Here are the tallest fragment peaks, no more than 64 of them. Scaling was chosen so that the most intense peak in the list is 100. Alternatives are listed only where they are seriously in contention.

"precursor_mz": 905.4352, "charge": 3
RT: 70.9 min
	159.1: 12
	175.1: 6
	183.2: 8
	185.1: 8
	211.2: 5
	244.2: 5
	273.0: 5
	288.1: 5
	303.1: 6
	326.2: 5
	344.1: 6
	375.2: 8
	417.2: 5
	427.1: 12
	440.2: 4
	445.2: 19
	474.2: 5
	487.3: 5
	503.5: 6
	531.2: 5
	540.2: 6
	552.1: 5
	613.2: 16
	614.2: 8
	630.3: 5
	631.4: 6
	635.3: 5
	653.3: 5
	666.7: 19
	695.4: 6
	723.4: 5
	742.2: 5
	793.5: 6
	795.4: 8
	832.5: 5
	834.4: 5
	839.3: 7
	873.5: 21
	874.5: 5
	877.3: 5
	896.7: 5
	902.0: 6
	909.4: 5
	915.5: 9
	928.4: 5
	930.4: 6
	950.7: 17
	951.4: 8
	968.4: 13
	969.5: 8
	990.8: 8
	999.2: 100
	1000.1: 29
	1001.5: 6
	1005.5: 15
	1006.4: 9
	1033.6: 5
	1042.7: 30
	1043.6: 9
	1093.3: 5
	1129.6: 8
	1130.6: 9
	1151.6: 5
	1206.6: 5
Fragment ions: 159.1 (imm(W)); 175.1 (y1+); 303.1 (y2+); 326.2 (b3-H2O+); 344.1 (b3+); 427.1 (b4-H2O+); 445.2 (b4+); 531.2 (y4+); 613.2 (b5-H2O+); 614.2 (b5-H2O+ iso1); 630.3 (y5+); 631.4 (b5+); 666.7 (y18+++ or y11++); 793.5 (y6+); 902.0 (y16++); 930.4 (y7+); 950.7 (y17++); 999.2 (y18++); 1042.7 (y19++); 1130.6 (y9+); 1206.6 (b22++)
Candidates, best first:
#1 C[Pyro-carbamidomethyl]SLTWSPPLQDGGSDISHYVVEKR - 70%
Observed mass: 2713.284 Da

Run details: The sample derives from Homo sapiens. Conditions of this sample: material: skeletal muscle biopsy; clinical group: healthy (no neuromuscular disorder); extract: whole tissue protein lysate, tryptic digest. Digestion enzyme: trypsin. MS2 spectra: HCD, acquired on Orbitrap Fusion Lumos. Expect fragment mass errors of up to 0.5 m/z.